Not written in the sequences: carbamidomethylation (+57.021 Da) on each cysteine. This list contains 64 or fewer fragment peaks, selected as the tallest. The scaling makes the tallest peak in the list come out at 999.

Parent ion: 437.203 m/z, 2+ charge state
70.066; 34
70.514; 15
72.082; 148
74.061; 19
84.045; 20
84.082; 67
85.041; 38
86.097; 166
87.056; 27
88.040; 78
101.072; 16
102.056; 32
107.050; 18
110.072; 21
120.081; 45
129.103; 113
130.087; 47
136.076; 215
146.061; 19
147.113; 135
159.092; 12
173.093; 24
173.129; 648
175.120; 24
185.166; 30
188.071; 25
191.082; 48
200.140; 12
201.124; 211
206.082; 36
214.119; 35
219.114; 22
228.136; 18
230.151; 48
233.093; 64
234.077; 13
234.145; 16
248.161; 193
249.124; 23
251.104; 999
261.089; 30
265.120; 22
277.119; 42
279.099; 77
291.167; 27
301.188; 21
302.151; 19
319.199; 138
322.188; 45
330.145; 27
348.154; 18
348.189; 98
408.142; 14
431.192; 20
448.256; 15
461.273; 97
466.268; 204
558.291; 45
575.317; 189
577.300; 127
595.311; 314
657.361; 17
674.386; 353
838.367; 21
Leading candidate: DYEFATK
Estimated confidence: almost certain
Modified residues: none
Formula: C40H56N8O14
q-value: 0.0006
Order taken from the database: D1-Y2
Ion assignments: 74.061 = immonium T, 84.045 = immonium E-H2O, 84.082 = immonium K-NH3, 88.040 = a1, 102.056 = immonium E, 120.081 = immonium F, 129.103 = y1-H2O, 130.087 = y1-NH3, 136.076 = immonium Y, 147.113 = y1, 173.093 = internal-AT, 219.114 = internal-FA, 230.151 = y2-H2O, 248.161 = y2, 249.124 = internal-EF-CO, 251.104 = a2, 261.089 = b2-H2O, 277.119 = internal-EF, 279.099 = b2, 301.188 = y3-H2O, 319.199 = y3, 330.145 = internal-EFA-H2O, 348.154 = internal-EFA, 408.142 = b3, 448.256 = y4-H2O, 466.268 = y4, 577.300 = y5-H2O, 595.311 = y5

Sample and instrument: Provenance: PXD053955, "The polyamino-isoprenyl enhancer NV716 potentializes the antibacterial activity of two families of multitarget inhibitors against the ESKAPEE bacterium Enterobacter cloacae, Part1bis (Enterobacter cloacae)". This sample is of Enterobacter cloacae origin. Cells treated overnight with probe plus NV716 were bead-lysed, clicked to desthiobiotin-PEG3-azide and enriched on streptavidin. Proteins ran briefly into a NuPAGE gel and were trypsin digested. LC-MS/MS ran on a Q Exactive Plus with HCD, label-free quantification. Sample details: strain: ATCC 23355; material: cell lysate; extract: streptavidin enrichment of click-labelled proteins. Cleavage enzyme: trypsin. Acquisition was done on Q Exactive Plus. Multiply charged fragments may be listed at their singly charged m/z, since the data were charge-deconvoluted.